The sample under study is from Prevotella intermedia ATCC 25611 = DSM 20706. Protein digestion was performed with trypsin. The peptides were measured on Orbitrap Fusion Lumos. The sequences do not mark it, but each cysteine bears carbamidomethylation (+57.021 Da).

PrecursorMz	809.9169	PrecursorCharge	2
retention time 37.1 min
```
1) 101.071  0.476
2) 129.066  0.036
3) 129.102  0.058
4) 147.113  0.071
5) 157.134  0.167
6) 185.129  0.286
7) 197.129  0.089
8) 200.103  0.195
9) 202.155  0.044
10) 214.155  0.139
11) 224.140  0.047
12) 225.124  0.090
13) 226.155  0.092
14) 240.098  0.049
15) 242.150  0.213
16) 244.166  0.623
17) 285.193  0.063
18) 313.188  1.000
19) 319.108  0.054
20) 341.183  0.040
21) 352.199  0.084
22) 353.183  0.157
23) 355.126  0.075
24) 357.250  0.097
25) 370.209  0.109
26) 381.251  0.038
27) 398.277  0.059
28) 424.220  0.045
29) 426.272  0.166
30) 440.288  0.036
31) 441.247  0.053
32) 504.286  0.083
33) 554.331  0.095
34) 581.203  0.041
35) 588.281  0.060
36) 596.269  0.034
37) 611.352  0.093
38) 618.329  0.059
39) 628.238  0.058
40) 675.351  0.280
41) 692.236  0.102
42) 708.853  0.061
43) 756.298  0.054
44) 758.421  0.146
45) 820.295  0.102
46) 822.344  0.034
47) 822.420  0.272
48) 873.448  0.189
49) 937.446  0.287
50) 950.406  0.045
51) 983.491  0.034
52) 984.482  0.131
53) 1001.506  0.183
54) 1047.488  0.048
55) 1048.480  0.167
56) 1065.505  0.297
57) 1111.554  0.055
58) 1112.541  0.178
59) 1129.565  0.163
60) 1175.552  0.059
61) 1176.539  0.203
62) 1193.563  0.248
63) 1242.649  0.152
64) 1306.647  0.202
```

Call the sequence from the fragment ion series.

Charge 2+ and m/z 809.9169 put the neutral mass of the precursor at 1617.819 Da.

y series read C-terminus first; origin at water plus a proton (19.018):
y1 147.113: +128.095 = K
y2 244.166: +97.053 = P
y3 357.250: +113.084 = L/I
y4 504.286: +147.036 = M(+15.99)
y5 618.329: +114.043 = N
y6 675.351: +57.022 = G
y7 822.420: +147.069 = F
y8 937.446: +115.026 = D
y9 1065.505: +128.059 = Q
y10 1193.563: +128.058 = Q
y11 1306.647: +113.084 = L/I
The last y ion falls 312.18 short of MH+, which corresponds to a gap of unknown composition

b ladder from the N-terminus, baseline proton = 1.007:
b2 185.129: +184.122 = a gap consistent with A + L/I
b3 313.188: +128.059 = Q
b4 426.272: +113.084 = L/I
b5 554.331: +128.059 = Q
b 1001.506: +447.175 = a gap of unknown composition

These singly charged ions give only part of the sequence: [184.122]QLQQDFGNM[+15.9949]LPK. L is written for L/I.

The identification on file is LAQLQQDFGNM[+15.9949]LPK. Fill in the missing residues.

- LA: calculated 184.121, observed 184.122
The peptide's calculated mass is 1617.818 Da.

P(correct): 99%
Annotated peaks:
b3 313.19
y2 244.17
imm. Q 101.07
y9 1065.51
y8 937.45
b2 185.13
y6 675.35
y7 822.42
y10 1193.56
internal-QL 242.15
y10-NH3 1176.54
y11 1306.65
internal-AQ 200.10
y8-CH4SO 873.45
b9 1001.51
y9-NH3 1048.48
a2 157.13
b4 426.27
y10-CH4SO 1129.57
y11-CH4SO 1242.65
y7-CH4SO 758.42
internal-QL-CO 214.16
b9-NH3 984.48
internal-QLQ 370.21
y3 357.25
b5 554.33
y6-CH4SO 611.35
y2-H2O 226.16
y4 504.29
y1 147.11
a3 285.19
y12-H2O^2 708.85
y10-H2O^2 588.28
y5 618.33
a4 398.28
y10-H2O 1175.55
y1-H2O 129.10
internal-GNM[+15.9949] 319.11
internal-AQLQ 441.25
y9-H2O 1047.49
y4-CH4SO 440.29
b9-H2O 983.49